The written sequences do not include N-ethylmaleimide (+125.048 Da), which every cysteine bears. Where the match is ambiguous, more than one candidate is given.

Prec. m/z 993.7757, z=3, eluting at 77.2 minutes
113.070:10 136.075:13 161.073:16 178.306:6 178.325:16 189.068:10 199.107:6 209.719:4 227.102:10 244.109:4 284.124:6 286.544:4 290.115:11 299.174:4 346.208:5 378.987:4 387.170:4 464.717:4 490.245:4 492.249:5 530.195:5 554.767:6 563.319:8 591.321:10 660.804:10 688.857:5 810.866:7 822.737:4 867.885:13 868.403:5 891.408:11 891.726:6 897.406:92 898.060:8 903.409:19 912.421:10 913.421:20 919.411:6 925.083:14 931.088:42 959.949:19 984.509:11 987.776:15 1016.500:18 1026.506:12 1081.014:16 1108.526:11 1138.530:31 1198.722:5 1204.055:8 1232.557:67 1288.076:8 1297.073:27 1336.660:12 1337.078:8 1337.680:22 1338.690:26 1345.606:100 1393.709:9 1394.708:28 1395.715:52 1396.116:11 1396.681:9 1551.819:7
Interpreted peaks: {"y(23)^2": 1345.606, "y(23)^3": 897.406, "y(21)^2": 1232.557, "y(24)^3": 931.088, "y(19)^2": 1138.530, "y(22)^2": 1297.073, "y(16)^2": 959.949, "y(15)^2": 903.409, "y(17)^2": 1016.500, "y(18)^2": 1081.014, "a(2)": 161.073, "parent-H2O^3": 987.776, "y(14)^2": 867.885, "y(24)^2": 1396.116, "y(9)": 1108.526, "b(3)": 290.115, "internal-PE": 227.102, "b(2)": 189.068, "y(11)^2": 660.804, "y(22)-H2O^2": 1288.076, "y(20)^2": 1204.055, "y(23)-NH3^2": 1337.078, "y(13)^2": 810.866, "y(9)^2": 554.767, "internal-TP": 199.107, "internal-PEG": 284.124, "b(4)": 387.170, "y(8)^2": 490.245}
Proposed peptide: GMTPEGMDELLANWNPDEHEGMPRPR
Assignment confidence: almost certain
Competing matches: none found
Modified residues: none; Elemental formula: C125H191N37O42S3; Mass error: -1.9 ppm; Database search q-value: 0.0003; Protein: Pyridoxal phosphate-dependent transferase (FGENESH: predicted gene_8.130, A0A0K3CFD0); Location: 246-271; Measured neutral mass: 2978.305 Da

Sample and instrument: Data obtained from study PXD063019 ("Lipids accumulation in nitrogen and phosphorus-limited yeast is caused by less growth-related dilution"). The study covers Yarrowia lipolytica and Rhodotorula toruloides. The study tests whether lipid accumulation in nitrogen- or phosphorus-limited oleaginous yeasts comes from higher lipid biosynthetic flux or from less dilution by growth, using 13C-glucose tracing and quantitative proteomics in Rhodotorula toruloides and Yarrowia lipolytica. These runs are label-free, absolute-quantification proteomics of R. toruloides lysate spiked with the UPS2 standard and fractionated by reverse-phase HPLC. The sample: strain: IFO0880; material: cells; method: label-free data-dependent acquisition, Orbitrap Fusion Lumos. Proteins were proteolysed with trypsin. Fragmentation by HCD.